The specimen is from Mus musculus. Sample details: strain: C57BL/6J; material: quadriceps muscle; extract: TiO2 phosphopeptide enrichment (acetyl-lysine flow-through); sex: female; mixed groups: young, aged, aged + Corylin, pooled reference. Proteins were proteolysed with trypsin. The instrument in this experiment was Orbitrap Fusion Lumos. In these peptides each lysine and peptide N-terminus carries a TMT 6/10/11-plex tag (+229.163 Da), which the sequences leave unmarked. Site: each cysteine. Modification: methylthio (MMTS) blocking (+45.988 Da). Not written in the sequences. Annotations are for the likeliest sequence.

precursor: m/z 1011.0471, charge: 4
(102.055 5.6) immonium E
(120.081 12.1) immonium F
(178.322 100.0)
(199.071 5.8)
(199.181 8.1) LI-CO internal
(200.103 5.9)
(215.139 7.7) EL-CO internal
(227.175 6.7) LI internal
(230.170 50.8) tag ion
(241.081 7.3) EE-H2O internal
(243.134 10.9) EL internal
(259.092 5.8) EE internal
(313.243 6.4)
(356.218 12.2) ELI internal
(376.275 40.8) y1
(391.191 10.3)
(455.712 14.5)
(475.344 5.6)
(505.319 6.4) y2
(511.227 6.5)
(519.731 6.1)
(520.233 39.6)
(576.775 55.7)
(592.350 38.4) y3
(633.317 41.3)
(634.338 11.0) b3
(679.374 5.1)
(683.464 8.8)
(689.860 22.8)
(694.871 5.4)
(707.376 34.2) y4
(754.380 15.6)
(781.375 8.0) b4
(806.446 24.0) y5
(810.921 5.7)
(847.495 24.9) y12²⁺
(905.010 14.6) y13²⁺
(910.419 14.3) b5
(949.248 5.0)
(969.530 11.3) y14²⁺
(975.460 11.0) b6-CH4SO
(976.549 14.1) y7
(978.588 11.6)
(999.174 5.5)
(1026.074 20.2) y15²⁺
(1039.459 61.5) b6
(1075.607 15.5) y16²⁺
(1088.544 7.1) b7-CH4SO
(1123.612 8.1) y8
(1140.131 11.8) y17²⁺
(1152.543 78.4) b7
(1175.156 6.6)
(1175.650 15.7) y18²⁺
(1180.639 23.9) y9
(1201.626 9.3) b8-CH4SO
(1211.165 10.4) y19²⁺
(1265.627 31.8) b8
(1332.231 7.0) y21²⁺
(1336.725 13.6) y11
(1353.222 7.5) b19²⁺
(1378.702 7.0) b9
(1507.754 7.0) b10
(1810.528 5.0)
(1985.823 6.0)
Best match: QFEM(ox)EELILELAAQ(deam)VLEDKGVGFGLVDSEK
Reliability: good
Alternative assignments: QFEM(ox)EELILELAAQVLEDKGVGFGLVDSEK at M+1, speculative
Either deamidation, or the instrument picked a heavier isotope.
Mods: oxidation on M4 and deamidation on Q14
Precursor mass error: +1.7 ppm
Intensity explained: 64%
Species: Mus musculus
Measured neutral mass: 4040.159 Da